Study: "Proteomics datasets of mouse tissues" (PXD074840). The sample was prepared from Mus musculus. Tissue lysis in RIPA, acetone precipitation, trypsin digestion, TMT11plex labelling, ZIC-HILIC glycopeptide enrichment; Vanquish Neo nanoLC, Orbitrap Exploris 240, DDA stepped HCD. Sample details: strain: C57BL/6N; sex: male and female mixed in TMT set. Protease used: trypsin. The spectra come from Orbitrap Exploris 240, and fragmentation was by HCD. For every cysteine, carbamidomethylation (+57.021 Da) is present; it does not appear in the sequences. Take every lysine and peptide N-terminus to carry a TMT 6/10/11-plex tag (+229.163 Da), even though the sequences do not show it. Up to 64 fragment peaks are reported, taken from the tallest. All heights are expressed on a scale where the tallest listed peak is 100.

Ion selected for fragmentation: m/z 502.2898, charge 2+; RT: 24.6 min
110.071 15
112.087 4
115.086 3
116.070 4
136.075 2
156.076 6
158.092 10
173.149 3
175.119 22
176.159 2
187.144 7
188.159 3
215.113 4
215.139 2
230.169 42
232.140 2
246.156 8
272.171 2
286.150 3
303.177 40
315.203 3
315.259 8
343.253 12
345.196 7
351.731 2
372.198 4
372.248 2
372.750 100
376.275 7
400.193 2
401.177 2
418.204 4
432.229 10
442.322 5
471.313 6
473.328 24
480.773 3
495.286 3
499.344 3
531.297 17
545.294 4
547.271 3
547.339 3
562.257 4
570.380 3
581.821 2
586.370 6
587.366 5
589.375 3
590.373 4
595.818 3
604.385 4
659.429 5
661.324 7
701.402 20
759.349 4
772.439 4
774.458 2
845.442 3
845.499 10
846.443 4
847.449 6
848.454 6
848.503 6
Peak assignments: 175.119 y1+ +R, 232.140 y2+ +G, 303.177 y3+ +A, 471.313 b2+ +QL, 701.402 b4+ +TE, 772.439 b5+ +A, 158.092 y1-NH3+, 215.113 y2-NH3+, 286.150 y3-NH3+, 112.087 Imm-R-NH3, 230.169 tag ion
Match: QLTEAGR 0.65 / LQTEAGR 0.30
The order of two neighbouring residues is in doubt.
Neutral mass: 1002.565 Da